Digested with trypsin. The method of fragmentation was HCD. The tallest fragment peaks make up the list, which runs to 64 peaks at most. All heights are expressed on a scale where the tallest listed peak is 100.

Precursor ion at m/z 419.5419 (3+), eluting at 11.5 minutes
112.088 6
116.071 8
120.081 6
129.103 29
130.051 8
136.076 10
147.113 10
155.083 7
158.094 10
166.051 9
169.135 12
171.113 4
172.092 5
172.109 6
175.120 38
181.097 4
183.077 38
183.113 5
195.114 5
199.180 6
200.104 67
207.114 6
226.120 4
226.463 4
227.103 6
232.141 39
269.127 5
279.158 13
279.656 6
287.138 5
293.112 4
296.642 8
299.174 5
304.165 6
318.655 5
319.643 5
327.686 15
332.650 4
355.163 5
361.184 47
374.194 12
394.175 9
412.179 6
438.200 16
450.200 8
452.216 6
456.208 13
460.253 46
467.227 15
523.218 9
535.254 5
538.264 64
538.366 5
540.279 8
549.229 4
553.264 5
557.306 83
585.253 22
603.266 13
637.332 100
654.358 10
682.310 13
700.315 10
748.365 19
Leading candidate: EDKTEPPVEGR - 0.99
Molecular formula: C52H85N15O21; Calculated monoisotopic mass: 1255.6044 Da; Precursor mass error: -0.5 ppm; Intensity explained: 52%; Bonds covered: 6 of 10; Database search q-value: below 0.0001; Neutral mass: 1255.604 Da; Residues whose order the peaks leave open: E1-E5
Interpreted peaks: 175.120 = y1, 232.141 = y2, 361.184 = y3, 181.097 = y3 2+, 460.253 = y4, 557.306 = y5, 279.158 = y5 2+, 654.358 = y6, 327.686 = y6 2+, 603.266 = b5, 700.315 = b6, 158.094 = y1-NH3, 172.092 = y3-H2O 2+, 540.279 = y5-NH3, 637.332 = y6-NH3, 355.163 = b3-H2O, 456.208 = b4-H2O, 585.253 = b5-H2O, 682.310 = b6-H2O, 195.114 = internal PP, 227.103 = internal EP, 112.088 = immonium R-NH3